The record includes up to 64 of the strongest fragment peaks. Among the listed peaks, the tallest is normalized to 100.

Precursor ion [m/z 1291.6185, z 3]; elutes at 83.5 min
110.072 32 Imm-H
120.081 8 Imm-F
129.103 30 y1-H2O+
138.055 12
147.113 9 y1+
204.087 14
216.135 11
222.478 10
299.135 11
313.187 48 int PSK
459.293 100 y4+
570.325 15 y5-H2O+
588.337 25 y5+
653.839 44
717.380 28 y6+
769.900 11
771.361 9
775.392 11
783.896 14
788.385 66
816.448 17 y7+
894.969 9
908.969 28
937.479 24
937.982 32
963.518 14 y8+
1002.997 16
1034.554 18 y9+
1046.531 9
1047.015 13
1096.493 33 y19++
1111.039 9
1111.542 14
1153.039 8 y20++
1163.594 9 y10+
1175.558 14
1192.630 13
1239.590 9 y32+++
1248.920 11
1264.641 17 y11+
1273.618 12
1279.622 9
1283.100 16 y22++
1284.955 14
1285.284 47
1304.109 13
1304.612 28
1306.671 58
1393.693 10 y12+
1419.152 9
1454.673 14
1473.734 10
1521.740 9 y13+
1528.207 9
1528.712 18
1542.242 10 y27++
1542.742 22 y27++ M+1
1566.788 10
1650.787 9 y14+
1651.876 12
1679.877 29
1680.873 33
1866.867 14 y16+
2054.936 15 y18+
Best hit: (+42.01)-NGSFWRPPPLNPYLHGMSEEQETEAFVEEPSKK
Posterior probability: 0.99
Competing matches: -
Mods: acetylation on the N-terminus
Molecular formula: C174H254N44O55S
Calculated monoisotopic mass: 3871.8152 Da
Mass error: +4.8 ppm
Protein match: U2 snRNP-associated SURP motif-containing protein (U2SURP, O15042)
Protein's organism: Homo sapiens
Neutral mass: 3871.834 Da

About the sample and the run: This sample is of Homo sapiens origin. The sample: material: bladder tissue; method: LC-MS/MS, Q Exactive HF. Digested with trypsin. Precursor fragmentation: HCD.